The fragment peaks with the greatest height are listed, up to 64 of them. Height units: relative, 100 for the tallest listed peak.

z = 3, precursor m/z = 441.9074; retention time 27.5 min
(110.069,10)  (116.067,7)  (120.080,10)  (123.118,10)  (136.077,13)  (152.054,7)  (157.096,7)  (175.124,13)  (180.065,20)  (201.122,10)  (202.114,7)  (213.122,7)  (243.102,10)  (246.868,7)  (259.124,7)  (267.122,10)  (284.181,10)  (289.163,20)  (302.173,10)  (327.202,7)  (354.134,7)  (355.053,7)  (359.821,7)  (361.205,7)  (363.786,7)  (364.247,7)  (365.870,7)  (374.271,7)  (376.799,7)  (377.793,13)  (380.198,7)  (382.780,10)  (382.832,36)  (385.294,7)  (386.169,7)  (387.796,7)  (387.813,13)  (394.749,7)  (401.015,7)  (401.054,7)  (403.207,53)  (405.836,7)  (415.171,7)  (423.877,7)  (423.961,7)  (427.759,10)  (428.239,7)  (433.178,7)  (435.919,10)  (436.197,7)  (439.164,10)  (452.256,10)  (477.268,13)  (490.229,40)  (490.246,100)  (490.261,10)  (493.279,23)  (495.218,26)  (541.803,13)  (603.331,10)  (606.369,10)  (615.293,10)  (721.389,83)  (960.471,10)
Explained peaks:
175.12 y1 +R
289.16 y2 +N
403.21 y3 +N
202.11 y3^2
490.23 y4 +S
603.33 y5 +I
302.17 y5^2
960.47 y8 +ELD
364.25 b3 +LLH
493.28 b4 +E
606.37 b5 +L
721.39 b6 +D
361.21 b6^2
386.17 y3-NH3
452.26 b8-H2O^2
435.92 prec-H2O^3
380.20 LHE internal
110.07 Imm-H
Assignment: LLHELDISNNR
Match confidence: 0.99
Mods: none
Chemical formula: C56H94N18O19
Precursor error: +4.6 ppm
Share of listed intensity explained: 39%
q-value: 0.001
Observed mass: 1322.700 Da

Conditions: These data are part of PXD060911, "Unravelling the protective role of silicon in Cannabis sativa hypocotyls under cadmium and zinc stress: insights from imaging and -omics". Organism(s): Cannabis sativa. Cleavage enzyme: trypsin. Data were collected with CID fragmentation on TripleTOF 6600.